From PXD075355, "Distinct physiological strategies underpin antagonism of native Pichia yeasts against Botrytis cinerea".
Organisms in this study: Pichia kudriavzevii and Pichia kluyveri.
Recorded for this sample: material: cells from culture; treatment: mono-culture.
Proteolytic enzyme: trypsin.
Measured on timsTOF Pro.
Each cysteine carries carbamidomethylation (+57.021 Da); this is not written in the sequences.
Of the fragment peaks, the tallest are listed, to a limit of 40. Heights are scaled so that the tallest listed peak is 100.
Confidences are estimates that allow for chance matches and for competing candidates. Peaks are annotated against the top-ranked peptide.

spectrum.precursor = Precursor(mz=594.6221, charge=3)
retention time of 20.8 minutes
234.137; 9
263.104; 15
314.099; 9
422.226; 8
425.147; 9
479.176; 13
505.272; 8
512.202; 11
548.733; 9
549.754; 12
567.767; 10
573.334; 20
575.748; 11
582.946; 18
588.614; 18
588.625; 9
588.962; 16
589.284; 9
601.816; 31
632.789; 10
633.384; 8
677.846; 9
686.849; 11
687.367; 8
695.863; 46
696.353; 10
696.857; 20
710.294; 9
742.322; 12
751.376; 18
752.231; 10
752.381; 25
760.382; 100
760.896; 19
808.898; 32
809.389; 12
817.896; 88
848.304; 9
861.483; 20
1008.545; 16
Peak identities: 861.48 [y7], 1008.55 [y8 +F], 601.82 [y10++ +GH], 695.86 [y12++ +ST], 760.38 [y13++ +E], 817.90 [y14++ +D], 263.10 [b2 +FD], 479.18 [b4 +ES], 575.75 [b10++], 686.85 [y12-H2O++], 751.38 [y13-H2O++], 808.90 [y14-H2O++], 809.39 [y14-NH3++], 588.61 [precursor-H2O+++]
Likeliest peptide: FDESTGHFTQLVWSK
Match confidence: confident
Molecular formula: C82H116N20O25
Share of listed intensity explained: 58%
Bonds covered: 8 of 14
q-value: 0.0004
Protein's organism: Pichia kudriavzevii